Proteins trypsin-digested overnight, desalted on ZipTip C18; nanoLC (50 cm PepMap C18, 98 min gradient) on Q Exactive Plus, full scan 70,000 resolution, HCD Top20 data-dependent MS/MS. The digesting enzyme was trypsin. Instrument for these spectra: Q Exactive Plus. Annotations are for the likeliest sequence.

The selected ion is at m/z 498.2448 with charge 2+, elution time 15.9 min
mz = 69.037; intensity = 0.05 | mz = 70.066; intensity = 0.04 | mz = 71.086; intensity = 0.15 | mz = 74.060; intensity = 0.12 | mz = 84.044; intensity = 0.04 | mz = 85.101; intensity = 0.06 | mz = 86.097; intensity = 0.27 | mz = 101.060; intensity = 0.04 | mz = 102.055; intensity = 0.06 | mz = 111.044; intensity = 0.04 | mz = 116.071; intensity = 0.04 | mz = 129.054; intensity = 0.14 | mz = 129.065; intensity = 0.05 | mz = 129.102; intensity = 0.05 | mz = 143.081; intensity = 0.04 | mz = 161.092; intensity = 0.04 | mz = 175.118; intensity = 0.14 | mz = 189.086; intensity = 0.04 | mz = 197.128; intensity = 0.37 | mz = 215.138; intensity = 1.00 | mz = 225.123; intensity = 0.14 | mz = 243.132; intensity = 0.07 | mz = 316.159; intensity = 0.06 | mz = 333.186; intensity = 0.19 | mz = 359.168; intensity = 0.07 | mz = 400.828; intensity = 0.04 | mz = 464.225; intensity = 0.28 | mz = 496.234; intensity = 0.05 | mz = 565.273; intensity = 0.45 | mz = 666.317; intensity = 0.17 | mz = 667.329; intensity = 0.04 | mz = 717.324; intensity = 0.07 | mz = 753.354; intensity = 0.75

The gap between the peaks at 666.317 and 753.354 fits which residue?
The gap equals 87.037 and corresponds to serine (S), which has a residue mass of 87.032.

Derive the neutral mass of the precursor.
Neutral mass = 2 × (m/z − 1.00728) = 994.475 Da.

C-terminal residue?
R (arginine).

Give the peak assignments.
y1 175.118; y3 333.186; y4 464.225; y5 565.273; y6 666.317; y7 753.354; b2 243.132; y3-17 316.159; b2-18 225.123; a1 102.055; a2 215.138; int. ST-28 161.092; int. ST 189.086; imm. T 74.060; imm. E-18 84.044; imm. L/I 86.097

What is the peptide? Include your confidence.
{"EISTTMSAR": "99%"}

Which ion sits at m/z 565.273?
Ion y5 is the peak at m/z 565.273: the last 5 residues (TMSAR), charge 1+.

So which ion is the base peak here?
The m/z 215.138 peak is a2, meaning the first 2 residues (EI), charge 1+, minus CO.

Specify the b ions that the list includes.
b2.